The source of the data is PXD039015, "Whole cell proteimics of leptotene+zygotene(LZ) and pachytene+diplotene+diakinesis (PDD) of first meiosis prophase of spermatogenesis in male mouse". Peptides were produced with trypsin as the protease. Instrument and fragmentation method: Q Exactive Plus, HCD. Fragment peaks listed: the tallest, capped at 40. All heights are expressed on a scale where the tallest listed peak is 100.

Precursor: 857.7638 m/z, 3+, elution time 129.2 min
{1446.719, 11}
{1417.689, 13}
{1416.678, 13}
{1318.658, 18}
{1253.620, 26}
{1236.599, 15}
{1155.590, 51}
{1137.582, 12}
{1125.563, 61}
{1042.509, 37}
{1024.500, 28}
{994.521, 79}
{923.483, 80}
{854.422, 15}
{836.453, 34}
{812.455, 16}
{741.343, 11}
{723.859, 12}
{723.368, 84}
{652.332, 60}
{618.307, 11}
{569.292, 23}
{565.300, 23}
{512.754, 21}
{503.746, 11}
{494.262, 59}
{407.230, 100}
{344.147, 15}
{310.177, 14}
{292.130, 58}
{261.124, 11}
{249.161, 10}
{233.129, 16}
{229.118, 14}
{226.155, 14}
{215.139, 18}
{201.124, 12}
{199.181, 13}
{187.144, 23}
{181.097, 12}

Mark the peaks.
y2 +YK at 310.177 | y3 +P at 407.230 | y4 +S at 494.262 | y5 +A at 565.300 | y6 +S at 652.332 | y7 +A at 723.368 | y8 +L at 836.453 | y9 +S at 923.483 | y10 +A at 994.521 | y11 +M at 1125.563 | y12 +Q at 1253.620 | y13 +Y at 1416.678 | b2 +ID at 229.118 | b3 +D at 344.147 | b5 +PK at 569.292 | b7 +GD at 741.343 | b8 +I at 854.422 | b10 +ST at 1042.509 | b11 +L at 1155.590 | b12 +Y at 1318.658 | b13 +Q at 1446.719 | b13 2+ at 723.859 | y12-NH3 at 1236.599 | y12-H2O 2+ at 618.307 | b10-H2O at 1024.500 | b10-H2O 2+ at 512.754 | b11-H2O at 1137.582 | a2 at 201.124 | int(TL-CO) at 187.144 | int(TL) at 215.139 | int(PK) at 226.155 | int(PY-CO) at 233.129 | int(PY) at 261.124 | int(YQ) at 292.130 | y13 iso1 at 1417.689

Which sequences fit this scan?
IDDPKGDISTLYQMASLASASPYK
ID confidence: 99%